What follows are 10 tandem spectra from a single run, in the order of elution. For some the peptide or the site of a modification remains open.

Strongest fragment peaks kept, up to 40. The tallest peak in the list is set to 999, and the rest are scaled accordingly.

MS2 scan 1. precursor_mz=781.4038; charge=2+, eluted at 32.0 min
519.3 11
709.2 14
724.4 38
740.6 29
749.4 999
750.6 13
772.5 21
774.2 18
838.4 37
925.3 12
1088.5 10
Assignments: {"772.5": "precursor-18^2+"}
Sequences that fit:
1. [TMT6plex]-PM[Oxidation]YSNPPLNGAR 0.90
Source protein: Aspartate aminotransferase, mitochondrial (GOT2, P00505)
Location: 314-325

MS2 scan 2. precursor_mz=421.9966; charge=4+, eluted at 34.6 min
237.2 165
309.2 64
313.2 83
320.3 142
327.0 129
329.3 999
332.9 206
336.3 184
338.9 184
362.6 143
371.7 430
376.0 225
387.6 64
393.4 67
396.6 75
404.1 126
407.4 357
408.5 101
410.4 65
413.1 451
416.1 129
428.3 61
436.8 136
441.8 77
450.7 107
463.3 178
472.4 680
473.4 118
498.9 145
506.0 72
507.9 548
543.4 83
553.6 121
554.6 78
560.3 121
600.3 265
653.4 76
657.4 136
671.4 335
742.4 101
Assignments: {"463.3": "y2 +SK[TMT6plex]", "560.3": "y3 +P", "657.4": "y4 +P", "393.4": "y5^2+ +Q", "436.8": "y6^2+ +S", "472.4": "y7^2+ +A", "507.9": "y8^2+ +A", "428.3": "b2 +[TMT6plex]-VV", "600.3": "b4 +N[Deamidated]G", "671.4": "b5 +A", "742.4": "b6 +A", "371.7": "b6^2+", "407.4": "b7^2+ +A", "450.7": "b8^2+ +S", "498.9": "y8-18^2+", "410.4": "b2-18", "653.4": "b5-18", "441.8": "b8-18^2+", "506.0": "b9-18^2+", "329.3": "b1 or y4^2+", "543.4": "b3 or y9^2+"}
Sequences that fit:
1. [TMT6plex]-VVN[Deamidated]GAAASQPPSK[TMT6plex] 0.95
Source protein: Splicing factor 3B subunit 1 (SF3B1, O75533)
Location: 183-195

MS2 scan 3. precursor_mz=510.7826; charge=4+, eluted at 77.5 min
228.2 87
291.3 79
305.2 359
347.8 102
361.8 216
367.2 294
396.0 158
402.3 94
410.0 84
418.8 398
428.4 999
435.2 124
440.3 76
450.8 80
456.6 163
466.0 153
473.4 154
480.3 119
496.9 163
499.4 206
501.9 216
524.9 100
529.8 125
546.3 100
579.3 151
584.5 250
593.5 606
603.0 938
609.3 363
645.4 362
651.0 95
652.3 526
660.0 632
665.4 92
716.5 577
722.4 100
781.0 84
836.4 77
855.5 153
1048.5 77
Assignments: {"546.3": "y4", "645.4": "y5 +V", "855.5": "y7 +PI", "428.4": "y7^2+", "496.9": "y8^2+ +H", "603.0": "y10^2+ +PD", "402.3": "y10^3+", "660.0": "y11^2+ +N", "440.3": "y11^3+", "716.5": "y12^2+ +I", "781.0": "y13^2+ +E", "367.2": "b1 +[TMT6plex]-H", "480.3": "b2 +L", "609.3": "b3 +E", "305.2": "b3^2+", "722.4": "b4 +I", "361.8": "b4^2+", "836.4": "b5 +N", "418.8": "b5^2+", "1048.5": "b7 +PD", "524.9": "b7^2+", "593.5": "b8^2+ +H", "396.0": "b8^3+", "466.0": "b10^3+ +PI", "651.0": "y11-18^2+", "584.5": "b8-18^2+"}
Sequences that fit:
1. [TMT6plex]-HLEINPDHPIVET[Formyl]LR 0.85
Source protein: Heat shock protein HSP 90-beta (HSP90AB1, P08238)
Location: 625-639

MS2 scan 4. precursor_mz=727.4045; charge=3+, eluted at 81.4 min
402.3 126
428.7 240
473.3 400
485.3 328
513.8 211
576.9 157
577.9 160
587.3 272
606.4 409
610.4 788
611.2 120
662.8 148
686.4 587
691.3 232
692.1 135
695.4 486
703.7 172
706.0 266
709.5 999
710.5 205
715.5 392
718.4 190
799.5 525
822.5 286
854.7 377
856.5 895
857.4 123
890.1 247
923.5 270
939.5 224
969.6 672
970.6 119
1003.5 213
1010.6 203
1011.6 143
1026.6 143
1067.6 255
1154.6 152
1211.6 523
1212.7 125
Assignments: {"402.3": "y3 +VQR", "473.3": "y4 +A", "610.4": "y5 +H", "709.5": "y6 +V", "822.5": "y7 +I", "923.5": "y8 +T", "1010.6": "y9 +S", "1067.6": "y10 +G", "1154.6": "y11 +S", "577.9": "y11^2+", "1211.6": "y12 +G", "606.4": "y12^2+", "662.8": "y13^2+ +I", "587.3": "b3 +[TMT6plex]-NN[Deamidated]Q", "686.4": "b4 +V", "799.5": "b5 +L", "856.5": "b6 +G", "428.7": "b6^2+", "969.6": "b7 +I", "485.3": "b7^2+", "1026.6": "b8 +G", "513.8": "b8^2+", "854.7": "b15^2+", "890.1": "b16^2+ +A", "939.5": "b17^2+ +V", "1003.5": "b18^2+ +Q", "576.9": "b10-18^2+", "691.3": "y14^2+ or y6-18", "611.2": "y5 isotope", "710.5": "y6 isotope", "857.4": "b6 isotope", "970.6": "b7 isotope", "1011.6": "y9 isotope", "1212.7": "y12 isotope"}
Sequences that fit:
1. [TMT6plex]-NN[Deamidated]QVLGIGSGSTIVHAVQR 0.50
2. [TMT6plex]-N[Deamidated]NQVLGIGSGSTIVHAVQR 0.30
3. [TMT6plex]-NNQ[Deamidated]VLGIGSGSTIVHAVQR 0.20
Source protein: Ribose-5-phosphate isomerase (RPIA, P49247)
Location: 96-114

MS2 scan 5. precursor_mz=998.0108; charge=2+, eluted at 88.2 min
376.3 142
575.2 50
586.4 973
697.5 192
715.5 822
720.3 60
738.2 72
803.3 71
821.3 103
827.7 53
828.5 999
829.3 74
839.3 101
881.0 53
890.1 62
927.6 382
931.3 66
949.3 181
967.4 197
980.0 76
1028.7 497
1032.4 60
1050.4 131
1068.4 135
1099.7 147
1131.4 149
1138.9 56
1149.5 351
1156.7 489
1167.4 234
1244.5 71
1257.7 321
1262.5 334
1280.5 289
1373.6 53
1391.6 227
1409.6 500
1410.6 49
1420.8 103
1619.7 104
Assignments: {"376.3": "y1 +K[TMT6plex]", "586.4": "y3 +PL", "715.5": "y4 +E", "828.5": "y5 +I", "927.6": "y6 +V", "1028.7": "y7 +T", "1099.7": "y8 +A", "1156.7": "y9 +G", "1257.7": "y10 +T", "1420.8": "y11 +Y", "890.1": "y15^2+", "575.2": "b6", "738.2": "b7 +Y", "839.3": "b8 +T", "967.4": "b10 +GA", "1068.4": "b11 +T", "1167.4": "b12 +V", "1280.5": "b13 +I", "1409.6": "b14 +E", "1619.7": "b16 +PL", "697.5": "y4-18", "881.0": "y15-18^2+", "720.3": "b7-18", "821.3": "b8-18", "949.3": "b10-18", "1050.4": "b11-18", "1149.5": "b12-18", "1262.5": "b13-18", "1391.6": "b14-18", "1410.6": "b14 isotope"}
Sequences that fit:
1. SEGGEDYTGATVIEPLK[TMT6plex] 0.99
Source protein: DNA polymerase delta catalytic subunit (POLD1, P28340)
Location: 575-591

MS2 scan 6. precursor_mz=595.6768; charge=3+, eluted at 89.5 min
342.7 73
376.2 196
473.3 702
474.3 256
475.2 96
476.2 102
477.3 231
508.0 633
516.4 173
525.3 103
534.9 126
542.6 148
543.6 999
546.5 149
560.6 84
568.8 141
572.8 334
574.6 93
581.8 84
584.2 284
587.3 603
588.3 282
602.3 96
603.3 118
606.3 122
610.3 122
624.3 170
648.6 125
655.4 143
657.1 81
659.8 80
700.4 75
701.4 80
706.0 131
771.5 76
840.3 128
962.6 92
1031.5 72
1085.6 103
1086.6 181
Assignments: {"376.2": "y1 +K[TMT6plex]", "473.3": "y2 +P", "701.4": "y4 +IN[Deamidated]", "508.0": "y7^2+ +NQA", "1085.6": "y8 +A", "543.6": "y8^2+", "700.4": "b4", "771.5": "b5 +A", "657.1": "b10^2+", "474.3": "y2 isotope"}
Sequences that fit:
1. [TMT6plex]-VLEEANQAIN[Deamidated]PK[TMT6plex] 0.35

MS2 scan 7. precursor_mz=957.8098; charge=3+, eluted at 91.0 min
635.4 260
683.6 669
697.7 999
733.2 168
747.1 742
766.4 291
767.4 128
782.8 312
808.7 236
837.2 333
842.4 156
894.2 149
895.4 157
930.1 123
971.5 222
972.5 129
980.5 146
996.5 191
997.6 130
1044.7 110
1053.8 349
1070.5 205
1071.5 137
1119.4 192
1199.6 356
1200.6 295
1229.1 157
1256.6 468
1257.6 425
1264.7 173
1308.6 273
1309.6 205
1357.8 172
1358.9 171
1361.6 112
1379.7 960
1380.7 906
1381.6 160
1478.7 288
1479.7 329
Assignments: {"635.4": "y4", "766.4": "y5 +M", "895.4": "y6 +E", "996.5": "y7 +T", "1308.6": "y11", "1379.7": "y12 +A", "1478.7": "y13 +V", "808.7": "y14^2+ +H", "837.2": "y15^2+ +G", "1229.1": "y22^2+", "842.4": "b6", "971.5": "b7 +E", "1070.5": "b8 +V", "1199.6": "b9 +E", "1256.6": "b10 +G", "697.7": "b11^2+ +H", "747.1": "b12^2+ +V", "782.8": "b13^2+ +A", "1053.8": "b19^2+", "1119.4": "b20^2+ +M", "1361.6": "y12-18", "1044.7": "b19-18^2+", "767.4": "y5 isotope", "972.5": "b7 isotope", "997.6": "y7 isotope", "1071.5": "b8 isotope", "1200.6": "b9 isotope", "1257.6": "b10 isotope", "1309.6": "y11 isotope", "1380.7": "y12 isotope", "1479.7": "y13 isotope"}
Sequences that fit:
1. [TMT6plex]-DAPSLEEVEGHVAD[Dehydrated]GSATEMGTTK[TMT6plex] 0.50
2. [TMT6plex]-DAPSLEEVEGHVADGS[Dehydrated]ATEMGTTK[TMT6plex] 0.35
Source protein: Condensin complex subunit 2 (NCAPH, Q15003)
Location: 186-209

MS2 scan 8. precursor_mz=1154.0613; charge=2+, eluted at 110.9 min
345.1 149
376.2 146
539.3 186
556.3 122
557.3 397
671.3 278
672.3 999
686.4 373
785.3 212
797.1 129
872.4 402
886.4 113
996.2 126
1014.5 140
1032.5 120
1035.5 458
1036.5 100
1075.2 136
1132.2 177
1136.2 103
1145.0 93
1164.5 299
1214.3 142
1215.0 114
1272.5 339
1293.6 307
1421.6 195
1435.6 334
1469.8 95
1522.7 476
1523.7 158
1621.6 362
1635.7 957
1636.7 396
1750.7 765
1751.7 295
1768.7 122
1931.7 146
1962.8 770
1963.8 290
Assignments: {"376.2": "y1 +K[TMT6plex]", "539.3": "y2 +Y", "686.4": "y3 +F", "872.4": "y5 +GE", "1035.5": "y6 +Y", "1164.5": "y7 +E", "1293.6": "y8 +E", "1421.6": "y9 +Q", "1522.7": "y10 +T", "1635.7": "y11 +I", "1750.7": "y12 +D", "1962.8": "y14 +PD", "345.1": "b1 +[TMT6plex]-N[Deamidated]", "557.3": "b3 +PD", "672.3": "b4 +D", "785.3": "b5 +I", "886.4": "b6 +T", "1014.5": "b7 +Q", "1272.5": "b9 +EE", "1435.6": "b10 +Y", "1621.6": "b12 +GE", "1768.7": "b13 +F", "1931.7": "b14 +Y", "1145.0": "precursor-18^2+", "1036.5": "y6 isotope", "1523.7": "y10 isotope", "1636.7": "y11 isotope", "1963.8": "y14 isotope"}
Sequences that fit:
1. [TMT6plex]-N[Deamidated]PDDITQEEYGEFYK[TMT6plex] 0.98
Source protein: Heat shock protein HSP 90-beta (HSP90AB1, P08238)
Location: 292-306

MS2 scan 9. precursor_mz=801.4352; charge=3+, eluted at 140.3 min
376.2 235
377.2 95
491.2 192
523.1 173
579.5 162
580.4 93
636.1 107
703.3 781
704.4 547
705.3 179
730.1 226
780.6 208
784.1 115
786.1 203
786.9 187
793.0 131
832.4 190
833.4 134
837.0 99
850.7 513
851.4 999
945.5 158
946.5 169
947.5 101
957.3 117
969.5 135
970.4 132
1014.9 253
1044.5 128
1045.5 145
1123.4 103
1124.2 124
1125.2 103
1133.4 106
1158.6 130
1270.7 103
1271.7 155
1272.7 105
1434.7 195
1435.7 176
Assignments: {"376.2": "y1 +K[TMT6plex]", "491.2": "y2 +D", "703.3": "y4 +PD", "832.4": "y5 +Q[Deamidated]", "969.5": "y6 +H", "945.5": "b7", "1044.5": "b8 +V", "523.1": "b8^2+", "579.5": "b9^2+ +I", "1270.7": "b10 +L", "636.1": "b10^2+", "786.1": "b12^2+ +YH", "850.7": "b13^2+ +Q[Deamidated]"}
Sequences that fit:
1. [TMT6plex]-VTEGLTDVILYHQ[Deamidated]PDDK[TMT6plex] 0.95
Source protein: Heterogeneous nuclear ribonucleoprotein Q (SYNCRIP, O60506)
Location: 266-282

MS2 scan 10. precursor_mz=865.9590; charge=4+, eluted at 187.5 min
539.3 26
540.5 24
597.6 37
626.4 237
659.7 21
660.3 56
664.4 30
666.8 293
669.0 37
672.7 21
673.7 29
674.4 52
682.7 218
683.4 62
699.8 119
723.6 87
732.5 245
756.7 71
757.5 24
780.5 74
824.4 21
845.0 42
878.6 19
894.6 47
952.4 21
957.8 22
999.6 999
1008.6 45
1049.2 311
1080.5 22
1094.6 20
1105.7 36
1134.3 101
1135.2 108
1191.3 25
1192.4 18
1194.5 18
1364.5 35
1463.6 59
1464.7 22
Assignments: {"723.6": "y4", "780.5": "y12^2+", "845.0": "y13^2+ +E", "894.6": "y14^2+ +V", "999.6": "y16^2+ +PI", "666.8": "y16^3+", "1049.2": "y17^2+ +V", "699.8": "y17^3+", "1105.7": "y18^2+ +I", "1134.3": "y19^2+ +G", "1191.3": "y20^2+ +N", "664.4": "b4", "824.4": "b5 +C[Carbamidomethyl]", "952.4": "b6 +Q", "1080.5": "b7 +Q", "1194.5": "b8 +N", "626.4": "b9^2+ +G", "1364.5": "b10 +I", "682.7": "b10^2+", "1463.6": "b11 +V", "1464.7": "b11 isotope"}
Sequences that fit:
1. [TMT6plex]-YASIC[Carbamidomethyl]QQNGIVPIVEPEILPDGDHD[Dehydrated]LK[TMT6plex] 0.25
2. [TMT6plex]-YASIC[Carbamidomethyl]QQNGIVPIVEPEILPDGD[Dehydrated]HDLK[TMT6plex] 0.05
3. [TMT6plex]-YASIC[Carbamidomethyl]QQNGIVPIVEPEILPD[Dehydrated]GDHDLK[TMT6plex] 0.05

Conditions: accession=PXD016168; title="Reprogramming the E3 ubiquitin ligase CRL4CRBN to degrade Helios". Taxon: Homo sapiens. Protein digestion was performed with trypsin. MS/MS on Orbitrap Fusion Lumos, fragmentation by CID. Low-resolution MS/MS; allow 0.5 m/z on fragment masses.